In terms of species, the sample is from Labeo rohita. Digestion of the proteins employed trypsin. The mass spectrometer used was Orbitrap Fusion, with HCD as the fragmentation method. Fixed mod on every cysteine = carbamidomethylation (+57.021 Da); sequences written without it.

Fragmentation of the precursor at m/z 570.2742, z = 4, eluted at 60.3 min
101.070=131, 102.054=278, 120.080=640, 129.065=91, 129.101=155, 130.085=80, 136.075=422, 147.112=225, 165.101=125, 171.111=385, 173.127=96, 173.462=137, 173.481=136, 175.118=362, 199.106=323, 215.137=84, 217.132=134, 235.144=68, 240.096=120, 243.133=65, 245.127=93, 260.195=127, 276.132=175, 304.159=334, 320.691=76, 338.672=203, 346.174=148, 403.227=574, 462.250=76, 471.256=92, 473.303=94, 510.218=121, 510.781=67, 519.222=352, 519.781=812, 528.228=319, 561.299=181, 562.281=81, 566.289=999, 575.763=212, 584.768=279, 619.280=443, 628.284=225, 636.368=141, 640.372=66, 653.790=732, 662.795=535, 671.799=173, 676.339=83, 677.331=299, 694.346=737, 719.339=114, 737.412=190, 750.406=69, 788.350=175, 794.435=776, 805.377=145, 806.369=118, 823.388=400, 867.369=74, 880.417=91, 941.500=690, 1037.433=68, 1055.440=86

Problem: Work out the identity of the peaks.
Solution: {"imm(Q)": 101.070, "imm(E)": 102.054, "imm(F)": 120.080, "imm(Y)": 136.075, "y1": 175.118, "internal TL": 215.137, "internal LE": 243.133, "b2": 276.132, "y2": 304.159, "y5-18^2": 338.672, "y3": 403.227, "b9-18^2": 519.222, "b9^2": 528.228, "y4": 566.289, "b10-18^2": 575.763, "b10^2": 584.768, "b11-18^2": 619.280, "b11^2": 628.284, "b12-18^2": 662.795, "b12^2": 671.799, "y5-18": 676.339, "y5": 694.346, "b13-18^2": 719.339, "y6-18": 805.377, "y6-17": 806.369, "y6": 823.388, "b7": 867.369, "b9-18": 1037.433, "b9": 1055.440}

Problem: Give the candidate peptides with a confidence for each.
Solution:
  FQTSHHESTLSSLEQYVER (0.99)
Likely also present: TPFGTYGGVLK (2+, m/z 570.31): y1 147.112, b2 199.106, y2 260.195, b3 346.174, y5 473.303, y6 636.368, y7 737.412, y8 794.435, b9 880.417, y9 941.500